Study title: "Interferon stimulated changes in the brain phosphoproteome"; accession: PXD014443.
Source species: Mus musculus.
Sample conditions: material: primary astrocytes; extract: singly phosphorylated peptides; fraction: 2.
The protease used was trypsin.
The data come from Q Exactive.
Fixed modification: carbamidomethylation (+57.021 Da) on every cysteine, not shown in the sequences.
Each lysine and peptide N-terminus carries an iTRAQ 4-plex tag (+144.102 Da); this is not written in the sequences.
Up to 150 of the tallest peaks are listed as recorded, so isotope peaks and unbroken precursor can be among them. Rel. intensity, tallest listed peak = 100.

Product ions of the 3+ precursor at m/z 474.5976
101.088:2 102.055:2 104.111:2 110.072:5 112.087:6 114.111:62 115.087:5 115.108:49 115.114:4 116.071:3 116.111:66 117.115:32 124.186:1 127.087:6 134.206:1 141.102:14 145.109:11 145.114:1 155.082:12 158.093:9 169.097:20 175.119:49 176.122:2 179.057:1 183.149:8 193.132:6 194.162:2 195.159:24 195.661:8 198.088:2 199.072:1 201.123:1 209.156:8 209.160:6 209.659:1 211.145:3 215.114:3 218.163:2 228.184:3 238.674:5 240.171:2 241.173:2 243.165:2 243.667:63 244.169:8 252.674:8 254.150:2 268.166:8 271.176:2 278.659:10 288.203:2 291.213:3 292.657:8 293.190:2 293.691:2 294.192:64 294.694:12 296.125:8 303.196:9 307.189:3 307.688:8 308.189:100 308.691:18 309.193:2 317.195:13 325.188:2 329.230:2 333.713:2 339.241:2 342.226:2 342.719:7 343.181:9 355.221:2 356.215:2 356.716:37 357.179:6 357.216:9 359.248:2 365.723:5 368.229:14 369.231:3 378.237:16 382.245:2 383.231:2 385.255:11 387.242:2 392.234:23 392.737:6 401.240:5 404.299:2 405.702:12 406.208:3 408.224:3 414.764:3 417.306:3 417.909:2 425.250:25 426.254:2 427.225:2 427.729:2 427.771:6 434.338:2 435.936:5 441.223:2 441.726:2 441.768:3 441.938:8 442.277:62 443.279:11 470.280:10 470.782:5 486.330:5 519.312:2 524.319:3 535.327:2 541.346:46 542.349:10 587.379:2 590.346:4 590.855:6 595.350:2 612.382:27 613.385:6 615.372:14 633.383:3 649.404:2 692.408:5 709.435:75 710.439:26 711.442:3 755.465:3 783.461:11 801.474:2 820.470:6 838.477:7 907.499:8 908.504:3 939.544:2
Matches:
1. KS(ph)EPAVGPLR: near certain
Modified residues: phosphorylation on S2; Calculated monoisotopic mass: 1420.7683 Da; Precursor mass error: +1.9 ppm; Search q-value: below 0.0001; Organism: Mus musculus; Measured neutral mass: 1420.771 Da; Order not fixed by the main ion series: none
Annotation: b3-H3PO4^2 = 308.189, y7 = 709.435, reporter ion = 116.111, b2-H3PO4^2 = 243.667, y4 = 442.277, reporter ion = 114.111, reporter ion = 115.108, y1 = 175.119, y5 = 541.346, b4-H3PO4^2 = 356.716, reporter ion = 117.115, y6 = 612.382, y7+i = 710.439, y4-NH3 = 425.250, b5-H3PO4^2 = 392.234, int. PA = 169.097, b3-H3PO4^2+i = 308.691, b3-H3PO4 = 615.372, y3-NH3 = 368.229, int. PA-CO = 141.102, b4^2 = 405.702, int. GP = 155.082, cleaved tag = 145.109, b5-H3PO4 = 783.461, y3 = 385.255, y4+i = 443.279, b7-H3PO4^2 = 470.280, y5+i = 542.349, b4-H3PO4^2+i = 357.216, y1-NH3 = 158.093, int. PAV = 268.166, p-H3PO4^3 = 441.938, y9-H3PO4 = 907.499, b2-H3PO4^2+i = 244.169, b1^2 = 209.156, b2^2 = 292.657, int. PL-CO = 183.149, y8 = 838.477, int. GP-CO = 127.087, y6+i = 613.385, R-NH3 immonium = 112.087, b3^2 = 357.179, b5-H3PO4^2+i = 392.737, y8-H2O = 820.470, y3^2 = 193.132, y7-NH3 = 692.408, b2-H3PO4 = 486.330, b7-H3PO4^2+i = 470.782, reporter ion = 115.114, b1 = 417.306, b6-H3PO4^2 = 441.768, y5-NH3 = 524.319, y3-NH3+i = 369.231, y9-H3PO4+i = 908.504, b4^2+i = 406.208, int. PL = 211.145, y7+2i = 711.442, b5^2 = 441.223, b3-H3PO4^2+2i = 309.193, y4-NH3+i = 426.254, y2 = 288.203, y1+i = 176.122, b5^2+i = 441.726, b7-H3PO4 = 939.544, int. VGP = 254.150, int. PAVGPL = 535.327, y5^2 = 271.176, y7^2 = 355.221, E immonium = 102.055, int. PAVG = 325.188, b1^2+i = 209.659